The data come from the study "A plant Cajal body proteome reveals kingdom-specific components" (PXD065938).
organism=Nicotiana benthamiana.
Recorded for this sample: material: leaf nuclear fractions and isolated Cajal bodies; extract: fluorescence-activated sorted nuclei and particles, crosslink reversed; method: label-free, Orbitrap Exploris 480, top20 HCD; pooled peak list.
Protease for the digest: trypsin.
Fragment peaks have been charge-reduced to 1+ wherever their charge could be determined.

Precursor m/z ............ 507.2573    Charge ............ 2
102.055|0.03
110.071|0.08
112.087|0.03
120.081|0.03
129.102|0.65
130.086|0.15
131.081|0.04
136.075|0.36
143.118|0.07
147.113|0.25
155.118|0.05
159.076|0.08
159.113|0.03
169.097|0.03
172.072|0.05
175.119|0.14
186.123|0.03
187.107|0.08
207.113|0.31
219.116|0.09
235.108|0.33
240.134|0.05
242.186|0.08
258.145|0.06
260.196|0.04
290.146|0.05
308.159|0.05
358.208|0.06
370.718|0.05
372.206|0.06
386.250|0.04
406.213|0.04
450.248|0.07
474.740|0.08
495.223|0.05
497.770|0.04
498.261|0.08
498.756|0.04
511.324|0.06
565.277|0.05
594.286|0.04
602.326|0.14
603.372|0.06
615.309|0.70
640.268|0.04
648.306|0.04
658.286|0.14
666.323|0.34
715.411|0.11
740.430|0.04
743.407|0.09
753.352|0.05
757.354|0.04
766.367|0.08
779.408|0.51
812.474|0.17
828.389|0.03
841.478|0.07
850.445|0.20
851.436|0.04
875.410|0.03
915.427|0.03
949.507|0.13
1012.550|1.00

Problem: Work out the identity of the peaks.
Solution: 112.087 (immonium R-17); 129.102 (y1-18); 130.086 (y1-17); 136.075 (immonium Y); 147.113 (y1); 207.113 (a2); 235.108 (b2); 386.250 (y3-64); 450.248 (y3); 565.277 (y4); 602.326 (y5-64); 666.323 (y5); 715.411 (y6-64); 779.408 (y6); 850.445 (y7)

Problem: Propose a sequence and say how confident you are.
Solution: YAITDM(ox)RK
Posterior probability: 0.99
Could also be: none

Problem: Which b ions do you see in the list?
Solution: b2.

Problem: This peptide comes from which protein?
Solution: U4/U6 small nuclear ribonucleoprotein Prp31 isoform X2 (LOC104233749, A0A1U7X737, Nicotiana sylvestris), residues 366 to 373; number of other genes with the same peptide: 2.